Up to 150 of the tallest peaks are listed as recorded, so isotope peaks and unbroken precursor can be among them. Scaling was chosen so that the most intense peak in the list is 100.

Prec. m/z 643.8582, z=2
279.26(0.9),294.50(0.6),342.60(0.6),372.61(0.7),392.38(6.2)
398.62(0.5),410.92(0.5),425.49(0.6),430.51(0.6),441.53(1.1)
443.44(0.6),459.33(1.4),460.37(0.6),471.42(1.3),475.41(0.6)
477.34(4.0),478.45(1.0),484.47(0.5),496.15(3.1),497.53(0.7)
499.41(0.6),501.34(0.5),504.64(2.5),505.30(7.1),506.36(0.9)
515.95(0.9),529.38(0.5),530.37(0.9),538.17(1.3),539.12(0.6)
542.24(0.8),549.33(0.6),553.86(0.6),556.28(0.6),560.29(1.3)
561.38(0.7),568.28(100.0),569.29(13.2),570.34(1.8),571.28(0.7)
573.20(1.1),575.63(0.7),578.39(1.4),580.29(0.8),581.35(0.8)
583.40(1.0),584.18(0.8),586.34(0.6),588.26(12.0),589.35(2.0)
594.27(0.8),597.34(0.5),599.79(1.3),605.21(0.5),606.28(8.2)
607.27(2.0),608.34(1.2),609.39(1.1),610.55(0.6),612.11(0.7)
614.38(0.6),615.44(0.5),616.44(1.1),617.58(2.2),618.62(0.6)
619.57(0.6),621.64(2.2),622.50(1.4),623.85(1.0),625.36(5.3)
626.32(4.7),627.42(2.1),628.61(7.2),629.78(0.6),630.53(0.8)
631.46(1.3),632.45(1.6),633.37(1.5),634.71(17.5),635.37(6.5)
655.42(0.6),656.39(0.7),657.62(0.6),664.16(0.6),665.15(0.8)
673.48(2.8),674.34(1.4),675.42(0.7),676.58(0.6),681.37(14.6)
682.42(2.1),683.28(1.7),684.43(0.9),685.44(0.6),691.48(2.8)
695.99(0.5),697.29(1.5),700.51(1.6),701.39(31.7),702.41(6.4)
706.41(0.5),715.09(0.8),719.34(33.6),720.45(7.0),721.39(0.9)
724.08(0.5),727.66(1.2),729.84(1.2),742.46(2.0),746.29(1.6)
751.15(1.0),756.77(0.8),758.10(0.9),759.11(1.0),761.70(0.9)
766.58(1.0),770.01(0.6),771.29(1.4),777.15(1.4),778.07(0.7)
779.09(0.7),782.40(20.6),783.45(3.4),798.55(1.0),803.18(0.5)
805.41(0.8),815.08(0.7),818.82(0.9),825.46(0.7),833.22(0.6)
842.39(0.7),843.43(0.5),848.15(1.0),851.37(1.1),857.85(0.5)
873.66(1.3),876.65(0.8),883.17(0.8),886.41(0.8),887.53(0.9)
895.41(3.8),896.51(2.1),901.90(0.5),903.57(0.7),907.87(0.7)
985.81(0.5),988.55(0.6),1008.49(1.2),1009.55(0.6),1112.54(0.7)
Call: YDLLTIPPQAR
Probability correct: 0.99
Chemical formula: C59H95N15O17
Monoisotopic mass: 1285.7030 Da
Precursor mass error: -0.9 ppm
Intensity explained: 65%
Bonds covered: 3 of 10
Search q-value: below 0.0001
Taxon: Bemisia tabaci
Precursor neutral mass: 1285.702 Da
Residues the ladder does not order: Y1-L4, P7-R11
Peak annotations: a4 = 477.34; b4 = 505.30; b4 iso1 = 506.36; y5 = 568.28; y5 iso1 = 569.29; b5-H2O = 588.26; b5-H2O iso1 = 589.35; b5 = 606.28; b5 iso1 = 607.27; p-H2O 2+ = 634.71; y6 = 681.37; y6 iso1 = 682.42; b6-H2O = 701.39; b6-H2O iso1 = 702.41; b6 = 719.34; b6 iso1 = 720.45; y7 = 782.40; y7 iso1 = 783.45

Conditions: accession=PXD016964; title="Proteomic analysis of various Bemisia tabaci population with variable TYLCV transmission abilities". Sample source (organism): Bemisia tabaci. Sample conditions: material: whole adult insects; medium: cotton seedlings. Protease for the digest: trypsin. The spectra were recorded on LTQ Orbitrap Velos. Low-resolution MS/MS; allow 0.5 m/z on fragment masses.